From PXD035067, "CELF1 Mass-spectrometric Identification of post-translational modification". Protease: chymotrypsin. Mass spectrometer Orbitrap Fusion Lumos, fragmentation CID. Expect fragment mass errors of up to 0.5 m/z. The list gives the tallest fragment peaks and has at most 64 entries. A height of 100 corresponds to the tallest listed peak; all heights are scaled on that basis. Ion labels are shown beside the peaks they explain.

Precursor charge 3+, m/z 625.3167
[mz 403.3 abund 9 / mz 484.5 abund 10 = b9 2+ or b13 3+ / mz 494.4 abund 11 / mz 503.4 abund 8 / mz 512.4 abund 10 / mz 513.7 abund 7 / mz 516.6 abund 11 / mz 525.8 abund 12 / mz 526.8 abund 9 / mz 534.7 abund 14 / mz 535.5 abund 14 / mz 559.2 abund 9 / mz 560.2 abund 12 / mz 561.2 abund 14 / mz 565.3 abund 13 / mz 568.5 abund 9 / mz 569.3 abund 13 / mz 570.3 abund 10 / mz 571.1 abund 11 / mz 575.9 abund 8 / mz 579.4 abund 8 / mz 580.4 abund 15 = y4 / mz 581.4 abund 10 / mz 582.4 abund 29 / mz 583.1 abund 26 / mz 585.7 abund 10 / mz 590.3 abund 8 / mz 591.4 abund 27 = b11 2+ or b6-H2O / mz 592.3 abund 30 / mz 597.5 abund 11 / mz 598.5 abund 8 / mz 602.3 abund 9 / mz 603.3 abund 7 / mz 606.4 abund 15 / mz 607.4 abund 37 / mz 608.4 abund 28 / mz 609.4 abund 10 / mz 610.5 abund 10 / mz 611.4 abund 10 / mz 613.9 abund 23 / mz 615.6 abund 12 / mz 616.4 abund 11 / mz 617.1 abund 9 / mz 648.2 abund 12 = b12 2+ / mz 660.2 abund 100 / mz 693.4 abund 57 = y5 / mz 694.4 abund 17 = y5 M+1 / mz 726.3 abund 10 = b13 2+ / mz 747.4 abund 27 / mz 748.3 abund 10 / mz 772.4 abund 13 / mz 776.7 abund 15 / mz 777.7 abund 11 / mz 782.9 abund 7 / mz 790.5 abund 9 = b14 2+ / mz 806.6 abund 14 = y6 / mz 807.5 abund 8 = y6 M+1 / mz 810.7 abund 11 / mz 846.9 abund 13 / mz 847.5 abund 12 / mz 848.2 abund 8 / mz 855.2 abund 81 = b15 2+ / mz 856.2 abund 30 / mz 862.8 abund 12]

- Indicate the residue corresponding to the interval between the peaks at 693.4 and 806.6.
  Observed difference: 113.2. Matching residue: leucine or isoleucine (L/I). Residue mass: 113.1.

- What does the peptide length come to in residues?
  Length: 16 residues.

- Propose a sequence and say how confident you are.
  GLATHEPNFTIIREEF, probability 99%

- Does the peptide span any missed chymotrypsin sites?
  2 in total, after L2 and F9.